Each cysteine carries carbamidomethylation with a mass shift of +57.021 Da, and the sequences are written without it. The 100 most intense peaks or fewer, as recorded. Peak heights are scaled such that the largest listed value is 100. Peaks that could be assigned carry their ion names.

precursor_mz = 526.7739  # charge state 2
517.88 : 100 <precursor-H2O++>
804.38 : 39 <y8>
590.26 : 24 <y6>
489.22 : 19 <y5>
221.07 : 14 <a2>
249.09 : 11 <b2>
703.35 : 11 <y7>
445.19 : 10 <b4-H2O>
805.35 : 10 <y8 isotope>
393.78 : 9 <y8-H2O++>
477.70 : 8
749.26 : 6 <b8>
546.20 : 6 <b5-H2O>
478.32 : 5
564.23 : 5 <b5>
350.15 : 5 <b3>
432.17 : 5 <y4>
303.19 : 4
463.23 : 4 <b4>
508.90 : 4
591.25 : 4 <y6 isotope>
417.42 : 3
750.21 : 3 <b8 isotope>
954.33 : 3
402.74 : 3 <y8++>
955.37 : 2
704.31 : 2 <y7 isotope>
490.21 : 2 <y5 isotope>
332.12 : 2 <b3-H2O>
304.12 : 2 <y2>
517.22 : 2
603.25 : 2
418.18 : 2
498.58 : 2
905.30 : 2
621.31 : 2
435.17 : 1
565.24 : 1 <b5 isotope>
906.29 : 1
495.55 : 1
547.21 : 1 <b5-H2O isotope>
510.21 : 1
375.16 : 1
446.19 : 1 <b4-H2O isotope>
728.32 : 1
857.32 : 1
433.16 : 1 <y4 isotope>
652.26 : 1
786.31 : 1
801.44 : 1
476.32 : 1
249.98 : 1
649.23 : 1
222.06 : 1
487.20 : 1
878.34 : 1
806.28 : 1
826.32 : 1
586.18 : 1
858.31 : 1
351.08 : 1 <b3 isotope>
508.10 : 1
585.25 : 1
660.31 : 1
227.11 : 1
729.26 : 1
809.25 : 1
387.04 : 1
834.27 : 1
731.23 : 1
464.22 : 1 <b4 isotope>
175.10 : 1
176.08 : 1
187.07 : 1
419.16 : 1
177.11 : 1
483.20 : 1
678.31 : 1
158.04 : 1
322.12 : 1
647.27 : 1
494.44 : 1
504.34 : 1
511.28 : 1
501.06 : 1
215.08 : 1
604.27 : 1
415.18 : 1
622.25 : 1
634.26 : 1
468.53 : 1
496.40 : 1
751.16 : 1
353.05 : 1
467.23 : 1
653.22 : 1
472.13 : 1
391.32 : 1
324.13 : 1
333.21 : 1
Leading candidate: TFTITGGAER, probability 99%
Mods: none | Error: +3.2 ppm | Intensity explained: 79% | Bond coverage: 6 of 9 | Neutral mass: 1051.533 Da

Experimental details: Recorded for this sample: run type: standard; material: synthetic tryptic peptide pool. Acquisition: CID on Orbitrap Fusion ETD. Low-resolution MS/MS; allow 0.5 m/z on fragment masses. The peptides are synthetic standards.